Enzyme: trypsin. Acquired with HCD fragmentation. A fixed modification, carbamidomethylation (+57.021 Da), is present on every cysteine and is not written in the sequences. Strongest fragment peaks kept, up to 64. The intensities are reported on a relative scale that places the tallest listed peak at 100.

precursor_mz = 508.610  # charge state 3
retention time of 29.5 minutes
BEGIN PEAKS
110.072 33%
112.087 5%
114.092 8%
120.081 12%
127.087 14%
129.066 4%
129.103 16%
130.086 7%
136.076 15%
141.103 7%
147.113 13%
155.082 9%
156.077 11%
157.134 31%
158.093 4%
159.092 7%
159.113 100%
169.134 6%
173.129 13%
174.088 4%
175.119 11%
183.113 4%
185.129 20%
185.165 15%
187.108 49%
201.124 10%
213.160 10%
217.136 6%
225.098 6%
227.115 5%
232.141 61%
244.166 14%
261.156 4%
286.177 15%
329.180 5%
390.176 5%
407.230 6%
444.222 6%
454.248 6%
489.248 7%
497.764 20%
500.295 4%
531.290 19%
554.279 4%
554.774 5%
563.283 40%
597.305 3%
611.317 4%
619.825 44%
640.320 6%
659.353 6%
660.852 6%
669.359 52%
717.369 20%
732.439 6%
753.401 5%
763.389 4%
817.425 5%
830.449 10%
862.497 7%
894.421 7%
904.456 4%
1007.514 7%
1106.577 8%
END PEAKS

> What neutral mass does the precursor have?
1522.808 Da; that is (m/z − 1.00728) times 3.

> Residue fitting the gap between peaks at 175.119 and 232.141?
Peak-to-peak difference 57.022; matches glycine (G), residue mass 57.021.

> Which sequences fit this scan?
{"SVVLMSHLGRPDGR": "secure"}

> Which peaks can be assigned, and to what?
  110.072 Imm-H
  112.087 Imm-R-NH3
  158.093 y1-NH3
  159.113 a2
  174.088 y3++
  175.119 y1
  185.165 VL-CO internal
  187.108 b2
  213.160 VL internal
  225.098 SH internal
  232.141 y2
  286.177 b3
  329.180 y6++
  444.222 y4
  454.248 y8++
  489.248 y9-NH3++
  497.764 y9++
  554.279 y10-H2O++
  554.774 y10-NH3++
  563.283 y10++
  611.317 y11-NH3++
  619.825 y11++
  640.320 y6-NH3
  660.852 y12-NH3++
  669.359 y12++
  753.401 y7-NH3

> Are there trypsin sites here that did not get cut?
Missed sites: 0.

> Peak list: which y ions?
y1, y2, y3, y4, y6, y8, y9, y10, y11 and y12.